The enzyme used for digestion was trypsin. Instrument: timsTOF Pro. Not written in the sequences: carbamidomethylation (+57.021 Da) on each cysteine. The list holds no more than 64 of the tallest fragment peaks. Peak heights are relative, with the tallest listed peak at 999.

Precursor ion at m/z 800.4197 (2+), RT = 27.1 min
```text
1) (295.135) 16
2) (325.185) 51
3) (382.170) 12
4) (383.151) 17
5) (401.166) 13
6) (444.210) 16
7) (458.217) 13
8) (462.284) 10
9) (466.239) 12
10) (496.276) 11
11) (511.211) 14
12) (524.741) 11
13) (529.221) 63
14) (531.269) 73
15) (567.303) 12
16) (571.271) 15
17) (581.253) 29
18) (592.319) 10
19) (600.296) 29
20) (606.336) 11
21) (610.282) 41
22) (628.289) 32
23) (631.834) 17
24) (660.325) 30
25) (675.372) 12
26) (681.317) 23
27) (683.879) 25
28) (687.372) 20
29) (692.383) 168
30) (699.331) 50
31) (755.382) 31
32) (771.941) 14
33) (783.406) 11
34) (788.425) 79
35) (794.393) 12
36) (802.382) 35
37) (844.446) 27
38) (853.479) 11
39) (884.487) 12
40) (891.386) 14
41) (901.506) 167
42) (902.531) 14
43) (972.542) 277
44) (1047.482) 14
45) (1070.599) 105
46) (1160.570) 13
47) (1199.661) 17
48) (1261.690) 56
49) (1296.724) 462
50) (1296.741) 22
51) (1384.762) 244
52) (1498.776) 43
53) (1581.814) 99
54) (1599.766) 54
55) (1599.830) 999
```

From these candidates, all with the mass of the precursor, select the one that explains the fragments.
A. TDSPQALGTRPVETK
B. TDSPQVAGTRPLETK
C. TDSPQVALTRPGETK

Best fit: C

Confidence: almost certain, 99%
Identified fragments: 325.185 (int(PQV)) | 383.151 (b4-18) | 401.166 (b4) | 511.211 (b5-18) | 529.221 (b5) | 531.269 (y5) | 600.296 (a6) | 610.282 (b6-18) | 628.289 (b6) | 681.317 (b7-18) | 683.879 (y13-17^2+) | 687.372 (y6) | 692.383 (y13^2+) | 699.331 (b7) | 788.425 (y7) | 794.393 (b8-18) | 884.487 (y8-17) | 901.506 (y8) | 972.542 (y9) | 1199.661 (y11) | 1296.724 (y12) | 1498.776 (y14) | 1599.830 (prec)